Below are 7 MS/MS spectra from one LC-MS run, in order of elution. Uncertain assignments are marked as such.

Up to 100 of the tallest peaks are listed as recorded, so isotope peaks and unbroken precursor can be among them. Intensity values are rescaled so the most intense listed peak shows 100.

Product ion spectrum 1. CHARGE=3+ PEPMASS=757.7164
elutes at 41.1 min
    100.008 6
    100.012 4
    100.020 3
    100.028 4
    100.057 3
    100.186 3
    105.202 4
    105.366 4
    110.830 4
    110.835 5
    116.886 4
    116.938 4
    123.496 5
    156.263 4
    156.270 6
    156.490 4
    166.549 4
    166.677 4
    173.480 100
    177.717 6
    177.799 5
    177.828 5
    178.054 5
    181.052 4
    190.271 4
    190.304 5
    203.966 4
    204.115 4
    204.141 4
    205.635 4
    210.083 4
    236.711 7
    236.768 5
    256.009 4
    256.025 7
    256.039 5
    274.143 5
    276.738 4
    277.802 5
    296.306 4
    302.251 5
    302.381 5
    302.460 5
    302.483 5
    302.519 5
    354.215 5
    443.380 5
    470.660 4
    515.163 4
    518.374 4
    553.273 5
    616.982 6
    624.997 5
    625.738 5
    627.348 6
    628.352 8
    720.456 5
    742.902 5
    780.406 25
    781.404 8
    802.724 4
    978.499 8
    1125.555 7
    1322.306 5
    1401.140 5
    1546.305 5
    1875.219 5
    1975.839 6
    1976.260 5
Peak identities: y3 (274.143), y7 (627.348), b8 (780.406), b8 13C (781.404), b10 (978.499), y12 (1125.555)
Assignment: ARPGSPVDPTPAPDTGQPAGKPAS, probability 0.60; else something unlisted, probability 0.40
Precursor neutral mass: 2270.127 Da

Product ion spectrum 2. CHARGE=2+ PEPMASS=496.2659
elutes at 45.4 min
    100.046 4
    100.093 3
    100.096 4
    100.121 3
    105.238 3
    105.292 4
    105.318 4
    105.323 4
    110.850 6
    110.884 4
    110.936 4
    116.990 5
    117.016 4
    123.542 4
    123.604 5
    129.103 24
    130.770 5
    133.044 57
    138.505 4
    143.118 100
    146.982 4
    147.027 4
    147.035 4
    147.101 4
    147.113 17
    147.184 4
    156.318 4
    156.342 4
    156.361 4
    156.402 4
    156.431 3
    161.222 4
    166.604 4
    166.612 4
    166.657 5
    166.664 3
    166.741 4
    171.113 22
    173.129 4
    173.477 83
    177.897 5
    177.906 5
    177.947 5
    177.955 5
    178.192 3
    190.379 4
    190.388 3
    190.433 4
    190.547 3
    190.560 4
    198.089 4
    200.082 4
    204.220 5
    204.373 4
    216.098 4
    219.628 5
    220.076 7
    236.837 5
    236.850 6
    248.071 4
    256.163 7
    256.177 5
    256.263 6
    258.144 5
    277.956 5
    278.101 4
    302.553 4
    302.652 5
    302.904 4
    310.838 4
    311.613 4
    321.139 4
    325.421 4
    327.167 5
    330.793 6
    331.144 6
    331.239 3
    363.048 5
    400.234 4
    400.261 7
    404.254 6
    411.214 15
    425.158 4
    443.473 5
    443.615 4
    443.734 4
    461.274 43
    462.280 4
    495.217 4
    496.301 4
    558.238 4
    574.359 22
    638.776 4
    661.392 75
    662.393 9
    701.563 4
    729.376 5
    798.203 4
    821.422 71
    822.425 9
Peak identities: y1-H2O (129.103), imm(C(cam)) (133.044), a2 (143.118), y1 (147.113), b2 (171.113), int GSA-H2O (198.089), int GSA (216.098), int C[Carbamidomethyl]S-CO (220.076), int C[Carbamidomethyl]S (248.071), int SLG (258.144), b3 (331.144), y4 (404.254), y8²⁺ (411.214), y5 (461.274), y5 13C (462.280), y6 (574.359), y7 (661.392), y7 13C (662.393), y8 (821.422), y8 13C (822.425)
Assignment: GLC[Carbamidomethyl]SLGSAVK, probability 0.99
Calculated monoisotopic mass: 990.5168 Da
From protein: Large ribosomal subunit protein uL15 (rplO, Q72CG1)
Precursor neutral mass: 990.517 Da

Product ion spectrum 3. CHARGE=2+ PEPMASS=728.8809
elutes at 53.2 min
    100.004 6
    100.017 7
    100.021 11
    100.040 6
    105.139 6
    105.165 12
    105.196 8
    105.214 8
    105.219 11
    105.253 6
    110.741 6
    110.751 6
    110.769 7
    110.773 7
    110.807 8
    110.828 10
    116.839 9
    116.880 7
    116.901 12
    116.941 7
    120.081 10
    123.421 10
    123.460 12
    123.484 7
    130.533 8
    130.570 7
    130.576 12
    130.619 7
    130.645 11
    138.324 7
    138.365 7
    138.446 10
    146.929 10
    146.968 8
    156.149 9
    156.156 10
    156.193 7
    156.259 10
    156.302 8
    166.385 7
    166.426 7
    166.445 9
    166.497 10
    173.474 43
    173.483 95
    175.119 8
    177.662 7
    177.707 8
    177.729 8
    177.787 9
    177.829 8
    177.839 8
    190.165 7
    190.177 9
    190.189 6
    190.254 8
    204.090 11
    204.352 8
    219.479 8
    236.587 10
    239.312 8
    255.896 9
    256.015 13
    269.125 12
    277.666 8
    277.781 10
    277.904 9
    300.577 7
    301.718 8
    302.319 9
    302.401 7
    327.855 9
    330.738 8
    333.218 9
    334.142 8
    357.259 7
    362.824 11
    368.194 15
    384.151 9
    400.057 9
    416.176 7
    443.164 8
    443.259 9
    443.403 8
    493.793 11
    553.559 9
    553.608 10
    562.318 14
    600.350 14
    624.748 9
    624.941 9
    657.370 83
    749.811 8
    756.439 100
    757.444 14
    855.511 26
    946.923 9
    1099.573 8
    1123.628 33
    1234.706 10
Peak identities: imm(F) (120.081), y1 (175.119), int PGN (269.125), b3 (334.142), int PGNV (368.194), int DPGN (384.151), y12²⁺ (562.318), y6 (600.350), y7 (657.370), y8 (756.439), y8 13C (757.444), y9 (855.511), y12 (1123.628)
Assignment: FADPGNVVGPGAVTR, probability 0.90
Calculated monoisotopic mass: 1455.7470 Da
From protein: Efflux transporter, RND family, MFP subunit (DVU_3247, Q725M2)
Precursor neutral mass: 1455.747 Da

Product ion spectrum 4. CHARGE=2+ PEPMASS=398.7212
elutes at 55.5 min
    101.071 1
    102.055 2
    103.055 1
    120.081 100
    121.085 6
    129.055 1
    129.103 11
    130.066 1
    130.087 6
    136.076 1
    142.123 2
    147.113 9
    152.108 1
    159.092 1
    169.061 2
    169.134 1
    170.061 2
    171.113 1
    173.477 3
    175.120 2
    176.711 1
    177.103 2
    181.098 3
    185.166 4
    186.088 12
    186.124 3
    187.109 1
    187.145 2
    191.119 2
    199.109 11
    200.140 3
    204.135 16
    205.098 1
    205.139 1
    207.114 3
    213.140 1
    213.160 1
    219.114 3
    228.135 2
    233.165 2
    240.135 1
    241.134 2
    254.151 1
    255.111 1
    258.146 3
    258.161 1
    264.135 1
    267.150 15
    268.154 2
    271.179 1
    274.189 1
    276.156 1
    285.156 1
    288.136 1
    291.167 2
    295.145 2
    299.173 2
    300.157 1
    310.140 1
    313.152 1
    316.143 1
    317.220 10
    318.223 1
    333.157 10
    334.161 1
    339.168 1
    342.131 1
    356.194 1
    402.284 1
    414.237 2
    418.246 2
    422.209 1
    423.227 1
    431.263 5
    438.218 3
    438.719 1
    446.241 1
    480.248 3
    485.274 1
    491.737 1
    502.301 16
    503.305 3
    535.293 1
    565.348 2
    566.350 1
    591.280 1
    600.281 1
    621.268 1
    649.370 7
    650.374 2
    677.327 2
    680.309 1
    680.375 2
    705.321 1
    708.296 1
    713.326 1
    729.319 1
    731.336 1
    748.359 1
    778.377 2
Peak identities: imm(F) (120.081), imm(F) 13C (121.085), y1-H2O (129.103), y1-NH3 (130.087), y1 (147.113), int IG (171.113), int AN (186.088), y2-H2O (186.124), y2-NH3 (187.109), int FA-CO (191.119), int NI-CO (200.140), y2 (204.135), y2 13C (205.139), int FA (219.114), int NI (228.135), a2 (267.150), a2 13C (268.154), int NIG (285.156), b2 (295.145), int ANI (299.173), y3 (317.220), y3 13C (318.223), int FAN (333.157), int FAN 13C (334.161), int ANIG (356.194), y4-NH3 (414.237), y4 (431.263), int FANI (446.241), y5-NH3 (485.274), y5 (502.301), y5 13C (503.305), y6 (649.370), y6 13C (650.374)
Assignment: FFANIGK, probability 0.99
Calculated monoisotopic mass: 795.4279 Da
From protein: Probable membrane transporter protein (DVU_0132, Q72FT1)
Precursor neutral mass: 795.428 Da

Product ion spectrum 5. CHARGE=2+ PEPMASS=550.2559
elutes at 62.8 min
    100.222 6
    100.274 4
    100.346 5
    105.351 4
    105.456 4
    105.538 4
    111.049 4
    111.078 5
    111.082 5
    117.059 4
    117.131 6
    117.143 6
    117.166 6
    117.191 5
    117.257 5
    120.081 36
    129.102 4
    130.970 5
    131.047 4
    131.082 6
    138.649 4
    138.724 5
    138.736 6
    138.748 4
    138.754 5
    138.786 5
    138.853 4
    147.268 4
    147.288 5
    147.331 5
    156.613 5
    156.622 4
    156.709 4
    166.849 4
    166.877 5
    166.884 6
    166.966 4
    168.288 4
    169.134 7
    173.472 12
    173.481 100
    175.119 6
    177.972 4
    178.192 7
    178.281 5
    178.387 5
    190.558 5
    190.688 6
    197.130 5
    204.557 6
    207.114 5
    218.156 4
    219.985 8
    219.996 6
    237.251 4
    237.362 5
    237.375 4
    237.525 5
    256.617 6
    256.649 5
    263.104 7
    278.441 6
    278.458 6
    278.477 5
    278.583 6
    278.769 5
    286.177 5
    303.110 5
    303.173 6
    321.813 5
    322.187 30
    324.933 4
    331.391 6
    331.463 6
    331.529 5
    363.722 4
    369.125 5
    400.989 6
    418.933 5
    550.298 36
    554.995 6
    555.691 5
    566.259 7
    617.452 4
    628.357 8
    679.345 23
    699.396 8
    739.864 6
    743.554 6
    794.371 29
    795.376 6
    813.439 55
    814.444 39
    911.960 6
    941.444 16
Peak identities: imm(F) (120.081), a2 (131.082), y1 (175.119), y2 (322.187), y4 (566.259), y5 (679.345), y6 (794.371), y6 13C (795.376), y7 (941.444)
Assignment: ASFDLEDFR, probability 0.99
Calculated monoisotopic mass: 1098.4982 Da
From protein: Signal recognition particle protein (ffh, Q72DT9)
Precursor neutral mass: 1098.497 Da

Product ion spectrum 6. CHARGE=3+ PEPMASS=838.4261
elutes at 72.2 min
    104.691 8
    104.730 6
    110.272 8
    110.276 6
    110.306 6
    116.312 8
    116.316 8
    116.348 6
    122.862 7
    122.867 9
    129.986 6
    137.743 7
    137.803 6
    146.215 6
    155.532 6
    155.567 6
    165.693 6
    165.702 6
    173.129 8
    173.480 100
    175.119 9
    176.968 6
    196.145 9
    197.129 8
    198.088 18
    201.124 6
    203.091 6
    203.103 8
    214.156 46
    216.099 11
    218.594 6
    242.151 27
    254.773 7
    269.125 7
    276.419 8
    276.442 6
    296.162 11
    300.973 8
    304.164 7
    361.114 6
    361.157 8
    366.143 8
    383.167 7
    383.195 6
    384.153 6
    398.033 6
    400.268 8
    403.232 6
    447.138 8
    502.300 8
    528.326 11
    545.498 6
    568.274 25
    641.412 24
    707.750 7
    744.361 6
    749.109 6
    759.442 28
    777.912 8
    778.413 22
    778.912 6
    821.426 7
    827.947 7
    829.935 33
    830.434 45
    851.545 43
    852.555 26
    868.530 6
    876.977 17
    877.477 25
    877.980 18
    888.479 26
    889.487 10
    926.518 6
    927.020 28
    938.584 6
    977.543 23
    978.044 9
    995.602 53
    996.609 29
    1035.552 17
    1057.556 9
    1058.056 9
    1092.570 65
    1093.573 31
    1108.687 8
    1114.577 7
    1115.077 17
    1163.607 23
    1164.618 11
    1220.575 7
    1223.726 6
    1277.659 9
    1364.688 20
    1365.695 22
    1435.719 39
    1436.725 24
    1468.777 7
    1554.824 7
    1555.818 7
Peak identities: b3-H2O (198.088), b3 (216.099), b4-H2O (269.125), b5-H2O (383.167), b5-NH3 (384.153), y3 (400.268), y4 (528.326), y5 (641.412), y14²⁺ (777.912), y7 (851.545), y7 13C (852.555), y16²⁺ (876.977), y16²⁺ 13C (877.477), y16²⁺ 13C2 (877.980), y17²⁺ (926.518), y8 (938.584), y9 (995.602), y9 13C (996.609), y10 (1108.687), y11 (1223.726), y14 (1554.824), y14 13C (1555.818)
Assignment: GGTANC[Carbamidomethyl]TVVVSDEDIGSPIIQRPK, probability 0.99
Calculated monoisotopic mass: 2512.2592 Da
From protein: Pyruvate ferredoxin/flavodoxin oxidoreductase family protein (DVU_3347, Q725S7)
Precursor neutral mass: 2512.256 Da

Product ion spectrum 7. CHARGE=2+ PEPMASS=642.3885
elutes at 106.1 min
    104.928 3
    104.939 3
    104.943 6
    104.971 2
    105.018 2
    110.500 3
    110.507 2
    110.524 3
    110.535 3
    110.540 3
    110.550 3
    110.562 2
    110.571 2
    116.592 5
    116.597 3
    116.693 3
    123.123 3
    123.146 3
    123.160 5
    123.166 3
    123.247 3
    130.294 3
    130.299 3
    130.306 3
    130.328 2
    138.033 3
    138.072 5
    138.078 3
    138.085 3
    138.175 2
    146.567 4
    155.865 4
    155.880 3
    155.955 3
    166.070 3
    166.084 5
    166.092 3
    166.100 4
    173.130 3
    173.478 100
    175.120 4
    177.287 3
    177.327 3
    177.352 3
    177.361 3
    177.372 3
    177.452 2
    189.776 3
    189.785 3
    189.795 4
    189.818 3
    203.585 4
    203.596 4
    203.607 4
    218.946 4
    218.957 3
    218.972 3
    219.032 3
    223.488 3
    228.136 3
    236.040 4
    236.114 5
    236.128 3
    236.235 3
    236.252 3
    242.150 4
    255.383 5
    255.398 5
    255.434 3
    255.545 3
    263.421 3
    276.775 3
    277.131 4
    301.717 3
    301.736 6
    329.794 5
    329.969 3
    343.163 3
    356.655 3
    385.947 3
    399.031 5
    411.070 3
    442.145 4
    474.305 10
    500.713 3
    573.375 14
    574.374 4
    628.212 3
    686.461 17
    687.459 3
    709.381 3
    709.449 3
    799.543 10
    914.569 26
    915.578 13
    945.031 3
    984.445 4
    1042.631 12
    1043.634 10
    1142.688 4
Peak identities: y1 (175.120), b3 (242.150), y4 (474.305), y5 (573.375), y5 13C (574.374), y6 (686.461), y6 13C (687.459), y7 (799.543), y8 (914.569), y8 13C (915.578), y9 (1042.631), y9 13C (1043.634)
Assignment: AAVQDLLVSVLR, probability 0.99
Calculated monoisotopic mass: 1282.7609 Da
From protein: diguanylate cyclase (DVU_1786, Q72B52)
Precursor neutral mass: 1282.762 Da

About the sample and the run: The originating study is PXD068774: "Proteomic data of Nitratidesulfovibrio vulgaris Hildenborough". The sample was taken from Nitratidesulfovibrio vulgaris str. Hildenborough. Cell pellets freeze-thaw lysed, deoxycholate, DTT/IAA, in-solution trypsin digestion, BSA spike, C18 ziptip desalting; nanoLC C18 120-min gradient, Orbitrap Fusion positive mode, CID MS2 in ion trap, label-free. The proteins had been digested by trypsin. Which instrument and fragmentation? Orbitrap Fusion and HCD.